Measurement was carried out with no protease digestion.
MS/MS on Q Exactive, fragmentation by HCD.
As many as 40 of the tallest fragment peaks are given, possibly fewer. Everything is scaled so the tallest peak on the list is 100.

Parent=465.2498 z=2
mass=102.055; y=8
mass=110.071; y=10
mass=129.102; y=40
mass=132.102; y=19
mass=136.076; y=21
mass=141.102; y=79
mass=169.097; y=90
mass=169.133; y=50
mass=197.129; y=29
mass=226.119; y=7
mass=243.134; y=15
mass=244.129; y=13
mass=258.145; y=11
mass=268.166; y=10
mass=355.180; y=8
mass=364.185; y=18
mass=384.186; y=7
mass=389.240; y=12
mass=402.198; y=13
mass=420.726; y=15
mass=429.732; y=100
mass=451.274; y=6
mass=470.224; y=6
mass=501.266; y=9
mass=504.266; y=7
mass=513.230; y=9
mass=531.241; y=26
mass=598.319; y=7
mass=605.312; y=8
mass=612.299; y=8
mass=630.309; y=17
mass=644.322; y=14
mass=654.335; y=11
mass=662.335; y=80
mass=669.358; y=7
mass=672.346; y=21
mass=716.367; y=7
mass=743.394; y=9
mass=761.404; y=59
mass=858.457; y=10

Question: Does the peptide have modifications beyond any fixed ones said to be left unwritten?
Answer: No.

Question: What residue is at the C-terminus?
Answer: Leucine or isoleucine, written L/I.

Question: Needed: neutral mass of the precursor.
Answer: Multiplying (m/z − 1.00728) by 2 gives a neutral mass of 928.485 Da.

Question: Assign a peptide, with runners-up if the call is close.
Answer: APVGTDKEL
Estimated confidence: 99%

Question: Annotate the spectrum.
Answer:
* 429.732 = y8++
* 169.097 = b2
* 662.335 = y6
* 141.102 = a2
* 761.404 = y7
* 169.133 = PV-CO internal
* 197.129 = PV internal
* 132.102 = y1
* 243.134 = y2-H2O
* 420.726 = y8-H2O++
* 644.322 = y6-H2O
* 244.129 = DK internal
* 402.198 = GTDK internal
* 389.240 = y3
* 258.145 = KE internal
* 268.166 = b3
* 858.457 = y8
* 743.394 = y7-H2O
* 102.055 = immonium E
* 605.312 = y5
* 669.358 = b7
* 598.319 = PVGTDK internal
* 504.266 = y4
* 470.224 = PVGTD internal

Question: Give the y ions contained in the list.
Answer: y1, y3, y4, y5, y6, y7 and y8.